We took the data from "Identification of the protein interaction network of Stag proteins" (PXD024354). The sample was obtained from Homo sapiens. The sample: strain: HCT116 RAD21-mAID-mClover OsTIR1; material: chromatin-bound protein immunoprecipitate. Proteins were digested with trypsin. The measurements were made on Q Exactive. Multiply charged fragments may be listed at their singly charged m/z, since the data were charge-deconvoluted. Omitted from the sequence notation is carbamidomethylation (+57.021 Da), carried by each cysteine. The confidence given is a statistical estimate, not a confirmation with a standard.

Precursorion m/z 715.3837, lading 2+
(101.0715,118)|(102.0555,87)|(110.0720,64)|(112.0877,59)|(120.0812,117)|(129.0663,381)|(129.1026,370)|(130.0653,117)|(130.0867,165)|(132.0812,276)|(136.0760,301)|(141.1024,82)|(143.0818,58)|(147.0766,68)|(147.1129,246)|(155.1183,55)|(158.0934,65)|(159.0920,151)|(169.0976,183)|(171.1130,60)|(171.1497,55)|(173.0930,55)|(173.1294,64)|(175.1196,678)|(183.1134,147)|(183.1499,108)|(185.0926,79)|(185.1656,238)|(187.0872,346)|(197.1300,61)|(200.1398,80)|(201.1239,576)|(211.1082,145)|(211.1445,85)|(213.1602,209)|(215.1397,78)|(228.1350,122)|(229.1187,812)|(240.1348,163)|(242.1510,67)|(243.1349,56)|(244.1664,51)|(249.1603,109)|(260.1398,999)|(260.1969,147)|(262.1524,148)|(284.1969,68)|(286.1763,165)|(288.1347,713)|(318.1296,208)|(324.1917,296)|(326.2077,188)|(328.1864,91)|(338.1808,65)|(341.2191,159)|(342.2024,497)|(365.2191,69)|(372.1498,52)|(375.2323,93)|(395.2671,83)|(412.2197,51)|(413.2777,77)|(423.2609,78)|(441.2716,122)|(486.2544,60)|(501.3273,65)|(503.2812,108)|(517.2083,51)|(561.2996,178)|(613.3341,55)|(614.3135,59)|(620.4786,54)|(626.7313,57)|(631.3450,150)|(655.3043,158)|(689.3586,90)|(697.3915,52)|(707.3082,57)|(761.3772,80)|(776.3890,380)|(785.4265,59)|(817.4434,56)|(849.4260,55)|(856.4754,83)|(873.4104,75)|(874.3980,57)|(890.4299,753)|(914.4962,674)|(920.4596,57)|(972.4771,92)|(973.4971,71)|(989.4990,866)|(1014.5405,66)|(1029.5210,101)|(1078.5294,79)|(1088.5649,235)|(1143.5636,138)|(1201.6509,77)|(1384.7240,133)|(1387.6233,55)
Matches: {"EVLVVNSQGEISR": "99%"}
Mass error: -3.1 ppm | Protein: Nucleosome-remodeling factor subunit BPTF (BPTF, Q12830) | Protein positions: 811-823 | Protein's organism: Homo sapiens | Observed mass: 1428.753 Da | Residues the ladder does not order: E1-V2, G9-E10
Assigned peaks: 989.4990 is y9, 229.1187 is b2, 890.4299 is y8, 175.1196 is y1, 201.1239 is a2, 342.2024 is b3, 776.3890 is y7, 324.1917 is b3-H2O, 1088.5649 is y10, 561.2996 is y5, 262.1524 is y2, 211.1082 is b2-H2O, 441.2716 is b4, 101.0715 is immonium Q, 375.2323 is y3, 972.4771 is y9-NH3, 689.3586 is y6, 102.0555 is a1, 423.2609 is b4-H2O, 1201.6509 is y11, 413.2777 is a4, 873.4104 is y8-NH3, 158.0934 is y1-NH3, 486.2544 is y9-H2O++, 112.0877 is immonium R-NH3